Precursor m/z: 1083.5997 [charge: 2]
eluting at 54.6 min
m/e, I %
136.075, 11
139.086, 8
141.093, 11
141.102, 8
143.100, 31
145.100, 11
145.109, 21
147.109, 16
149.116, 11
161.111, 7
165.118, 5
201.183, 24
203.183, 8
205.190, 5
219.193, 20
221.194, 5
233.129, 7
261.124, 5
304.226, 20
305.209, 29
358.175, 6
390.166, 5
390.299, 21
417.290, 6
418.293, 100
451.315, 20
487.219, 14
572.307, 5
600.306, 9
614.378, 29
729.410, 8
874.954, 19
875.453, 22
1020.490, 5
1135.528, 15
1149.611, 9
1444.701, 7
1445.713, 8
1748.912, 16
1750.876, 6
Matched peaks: y1 = 451.315, y2 = 614.378, y3 = 729.410, y7 = 1149.611, y12 = 1748.912, y12 2+ = 874.954, b1 = 418.293, a1 = 390.299, int(PPY) = 358.175, int(PYE) = 390.166, int(PPYE) = 487.219, imm(Y) = 136.075, y12 2+ M+1 = 875.453
Plausible peptides: {"[iTRAQ8plex]-LPPYELGSYLDYK[iTRAQ8plex]": "very likely"}
PTMs: an iTRAQ 8-plex tag on the N-terminus and an iTRAQ 8-plex tag on K13 | Molecular formula: C89[13C]14H156N20[15N]2O28 | Precursor error: -1.0 ppm | Measured neutral mass: 2165.185 Da

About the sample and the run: Proteins were cut into peptides with trypsin. Analysis was carried out on Q Exactive.